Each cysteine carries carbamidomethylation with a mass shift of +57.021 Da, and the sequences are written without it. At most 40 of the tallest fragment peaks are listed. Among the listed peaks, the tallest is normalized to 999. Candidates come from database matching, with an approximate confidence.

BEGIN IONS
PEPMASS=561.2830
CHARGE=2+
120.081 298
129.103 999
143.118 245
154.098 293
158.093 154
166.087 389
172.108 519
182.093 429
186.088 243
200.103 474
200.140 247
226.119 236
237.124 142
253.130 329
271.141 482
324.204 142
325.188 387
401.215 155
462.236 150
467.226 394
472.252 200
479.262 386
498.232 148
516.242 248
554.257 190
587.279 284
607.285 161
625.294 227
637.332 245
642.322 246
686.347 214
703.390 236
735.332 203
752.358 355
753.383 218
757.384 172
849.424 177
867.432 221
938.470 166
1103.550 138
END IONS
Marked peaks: y_1+ 166.087, y_2+ 237.124, y_4+ 479.262, y_6+ 637.332, y_7+ 752.358, b_2+ 200.103, b_3+ 271.141, y_4-NH3+ 462.236, y_7-NH3+ 735.332, b_2-H2O+ 182.093, b_3-H2O+ 253.130, b_5-H2O+ 467.226, b_6-H2O+ 554.257, b_7-H2O+ 625.294, b_9-H2O+ 867.432, b_10-H2O+ 938.470, a_2+ 172.108, internal NA-CO 158.093, internal NA 186.088, internal AK 200.140, internal SAKN 401.215, imm F 120.081
Ranked matches:
1. QAAVDSAKNAF	99%
Mods: none
Formula: C48H76N14O17
Monoisotopic mass: 1120.5513 Da
Precursor mass error: +0.1 ppm
Explained intensity: 57%
Backbone bonds with an ion: 7 of 10
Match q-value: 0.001
Taxon: Caenorhabditis elegans
Order taken from the database: Q1-A2, S6-A7, K8-N9

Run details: Species of origin: Caenorhabditis elegans. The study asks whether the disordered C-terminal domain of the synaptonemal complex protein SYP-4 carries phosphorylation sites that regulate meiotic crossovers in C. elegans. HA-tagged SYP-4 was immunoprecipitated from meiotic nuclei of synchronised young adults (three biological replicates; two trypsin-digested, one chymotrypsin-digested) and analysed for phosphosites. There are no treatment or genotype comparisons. Sample conditions: strain: syp-4::ha(ie29); gfp::cosa-1(meIs8); genotype: HA-tagged SYP-4, GFP-tagged COSA-1; material: meiotic nuclei from germline; time: young adult (48 hours after L1); medium: peptone-enriched nematode growth medium with E. coli OP50; treatment: bait: anti-HA antibody (SYP-4::HA); extract: anti-HA immunoprecipitation, in-gel digestion. Digestion: chymotrypsin.